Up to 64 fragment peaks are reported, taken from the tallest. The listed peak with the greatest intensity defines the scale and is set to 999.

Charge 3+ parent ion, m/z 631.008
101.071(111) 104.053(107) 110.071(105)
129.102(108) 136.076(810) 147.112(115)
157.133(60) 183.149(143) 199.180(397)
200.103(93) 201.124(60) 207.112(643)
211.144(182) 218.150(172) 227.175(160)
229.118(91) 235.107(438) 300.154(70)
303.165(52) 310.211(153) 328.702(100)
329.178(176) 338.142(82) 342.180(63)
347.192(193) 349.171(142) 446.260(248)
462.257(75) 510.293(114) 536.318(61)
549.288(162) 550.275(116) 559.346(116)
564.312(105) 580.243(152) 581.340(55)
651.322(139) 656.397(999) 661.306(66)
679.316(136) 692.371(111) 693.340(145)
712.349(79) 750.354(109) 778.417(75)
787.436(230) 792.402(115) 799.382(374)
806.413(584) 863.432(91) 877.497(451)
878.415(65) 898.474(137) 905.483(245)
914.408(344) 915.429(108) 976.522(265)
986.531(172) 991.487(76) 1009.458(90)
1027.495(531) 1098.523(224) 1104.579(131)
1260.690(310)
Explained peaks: 147.112 (y1 +K); 218.150 (y2 +A); 347.192 (y3 +E); 446.260 (y4 +V); 559.346 (y5 +L); 656.397 (y6 +P); 328.702 (y6^2); 787.436 (y7 +M); 986.531 (y9 +AQ); 227.175 (b2 +IL); 564.312 (b5 +EAH); 692.371 (b6 +Q); 806.413 (b7 +N); 905.483 (b8 +V); 976.522 (b9 +A); 1104.579 (b10 +Q); 129.102 (y1-18); 201.124 (y2-17); 329.178 (y3-18); 898.474 (y8-17); 199.180 (a2); 536.318 (a5); 778.417 (a7); 300.154 (int. VEA); 310.211 (int. PLV); 338.142 (int. EAH); 510.293 (int. PLVEA); 101.071 (Q immonium); 104.053 (M immonium); 110.071 (H immonium)
Proposed peptides:
- ILEAHQNVAQMPLVEAK | very strong, 99%
Modifications: none
Calculated mass: 1890.0033 Da
Explained intensity: 46%
Bond coverage: 13 of 16
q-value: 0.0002
Precursor neutral mass: 1890.002 Da
Order not shown by the fragments: E3-H5

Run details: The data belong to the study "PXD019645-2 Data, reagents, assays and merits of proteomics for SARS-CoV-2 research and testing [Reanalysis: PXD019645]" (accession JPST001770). The digesting enzyme was trypsin. Acquisition was done on Orbitrap Fusion Lumos.